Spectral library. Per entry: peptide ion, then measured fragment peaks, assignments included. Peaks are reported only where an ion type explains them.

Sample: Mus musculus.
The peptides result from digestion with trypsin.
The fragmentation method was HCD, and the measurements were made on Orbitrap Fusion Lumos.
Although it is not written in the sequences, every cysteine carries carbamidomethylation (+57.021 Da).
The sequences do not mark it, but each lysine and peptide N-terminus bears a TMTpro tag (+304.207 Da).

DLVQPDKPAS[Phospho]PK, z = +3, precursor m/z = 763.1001
    [169.097, 3.6] int. PA
    [305.214, 49.7] tag ion
    [420.241, 60.9] b1
    [451.320, 30.3] y1
    [505.331, 6.8] a2
    [530.362, 7.8] y2-H2O
    [533.325, 51.6] b2
    [548.372, 100.0] y2
    [601.399, 3.5] int. KPA
    [604.398, 13.4] a3
    [609.396, 24.2] y6-H3PO4++
    [617.394, 37.3] y3-H3PO4
    [632.393, 61.7] b3
    [645.388, 15.8] int. PDK
    [688.430, 14.0] y4-H3PO4
    [702.920, 26.3] b7++
    [715.436, 19.8] y8-H3PO4++
    [730.441, 33.6] p-H3PO4+++
    [732.457, 9.5] a4
    [742.440, 3.5] b4-H2O
    [760.452, 82.8] b4
    [773.447, 3.6] int. QPDK
    [779.464, 3.8] y9-H3PO4++
    [785.483, 41.8] y5-H3PO4
    [786.966, 7.6] b9++
    [813.478, 4.7] int. PDKPA
    [821.476, 18.8] b10-H3PO4++
    [883.457, 4.6] y5
    [972.531, 39.1] b6
    [1217.784, 5.6] y6-H3PO4
    [1404.831, 5.0] b7
    [1429.864, 8.5] y8-H3PO4
ID confidence: 99%

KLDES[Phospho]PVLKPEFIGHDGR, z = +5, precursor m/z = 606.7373
    [110.071, 11.1] immonium H
    [120.081, 16.1] immonium F
    [175.119, 22.5] y1
    [232.140, 28.6] y2
    [242.616, 13.8] y4++
    [305.214, 73.2] tag ion
    [347.167, 8.6] y3
    [369.261, 35.6] b1++
    [374.171, 17.3] int. PEF
    [401.204, 10.1] y7++
    [425.803, 14.9] b2++
    [483.316, 53.0] b3++
    [484.226, 8.2] y4
    [514.250, 27.1] y9++
    [541.246, 47.7] y5
    [547.838, 21.0] b4++
    [582.348, 100.0] b5-H3PO4++
    [630.874, 21.3] b6-H3PO4++
    [654.330, 21.0] y6
    [668.395, 22.4] b9+++
    [680.408, 58.1] b7-H3PO4++
    [729.396, 8.0] b7++
    [730.401, 30.9] y10++
    [736.953, 8.3] b8-H3PO4++
    [786.942, 31.0] y11++
    [801.398, 37.5] y7
    [930.442, 8.6] y8
    [1027.492, 76.9] y9
ID confidence: 99%